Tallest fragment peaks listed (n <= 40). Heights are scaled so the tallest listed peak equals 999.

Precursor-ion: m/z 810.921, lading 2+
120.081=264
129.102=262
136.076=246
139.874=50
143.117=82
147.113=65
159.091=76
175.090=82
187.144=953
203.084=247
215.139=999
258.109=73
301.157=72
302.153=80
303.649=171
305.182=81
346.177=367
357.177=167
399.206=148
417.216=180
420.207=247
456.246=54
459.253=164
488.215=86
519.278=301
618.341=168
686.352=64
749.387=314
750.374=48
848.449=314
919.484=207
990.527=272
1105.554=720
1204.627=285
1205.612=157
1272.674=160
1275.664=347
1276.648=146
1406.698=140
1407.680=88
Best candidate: TLMAVDAAVMVVDSAK
ID confidence: firm, 99%
Chemical formula: C69H121N17O23S2
Monoisotopic mass: 1619.8263 Da
Bonds covered: 13 of 15
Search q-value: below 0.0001
Taxon: Streptococcus mutans
Measured neutral mass: 1619.827 Da
Fragment matches: 129.102 (y1-18), 147.113 (y1), 175.090 (internal-MA-28), 187.144 (a2), 203.084 (internal-MA), 215.139 (b2), 258.109 (internal-DAA), 302.153 (internal-MAV), 305.182 (y3), 346.177 (b3), 357.177 (internal-AVDA), 399.206 (b4-18), 417.216 (b4), 420.207 (y4), 519.278 (y5), 618.341 (y6), 749.387 (y7), 848.449 (y8), 919.484 (y9), 990.527 (y10), 1105.554 (y11), 1204.627 (y12), 1275.664 (y13), 1406.698 (y14)

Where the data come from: The biological source of the sample is Streptococcus mutans serotype C. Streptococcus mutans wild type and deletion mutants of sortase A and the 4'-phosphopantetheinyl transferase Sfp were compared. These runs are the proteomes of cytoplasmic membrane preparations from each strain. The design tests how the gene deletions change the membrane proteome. The sample: material: cytoplasmic membrane; medium: Terleckyj defined medium; genotype: srtA deletion. The sample was digested using trypsin. Measurements were performed with Q Exactive HF as the instrument.